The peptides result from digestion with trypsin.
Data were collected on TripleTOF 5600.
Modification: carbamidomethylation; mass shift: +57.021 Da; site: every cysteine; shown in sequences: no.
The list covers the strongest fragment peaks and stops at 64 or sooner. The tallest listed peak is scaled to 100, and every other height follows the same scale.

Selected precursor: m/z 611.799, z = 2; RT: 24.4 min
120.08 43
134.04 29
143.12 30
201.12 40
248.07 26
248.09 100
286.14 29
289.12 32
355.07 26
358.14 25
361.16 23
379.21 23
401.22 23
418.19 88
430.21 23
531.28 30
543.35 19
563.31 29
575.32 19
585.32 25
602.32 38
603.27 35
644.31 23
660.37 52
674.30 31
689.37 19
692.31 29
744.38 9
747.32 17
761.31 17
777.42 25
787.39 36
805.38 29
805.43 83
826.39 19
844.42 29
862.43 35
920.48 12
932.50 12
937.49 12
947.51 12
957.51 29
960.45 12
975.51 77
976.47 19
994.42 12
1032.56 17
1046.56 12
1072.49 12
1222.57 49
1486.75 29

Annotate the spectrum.
134.04 y1 +D; 248.09 y3 +GG; 361.16 y4 +I; 418.19 y5 +G; 531.28 y6 +I; 602.32 y7 +A; 937.49 y10 +FST; 286.14 b3 +DLG; 692.31 b7; 805.43 b8 +I; 862.43 b9 +G; 975.51 b10 +I; 1032.56 b11 +G; 976.47 y11-H2O; 674.30 b7-H2O; 787.39 b8-H2O; 844.42 b9-H2O; 957.51 b10-H2O; 201.12 a2; 777.42 a8; 947.51 a10; 603.27 prec-NH3++; 120.08 imm. F

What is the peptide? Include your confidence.
DLGFSTAIGIGGD
Estimated probability: 0.99

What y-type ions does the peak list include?
y1, y3, y4, y5, y6, y7 and y10.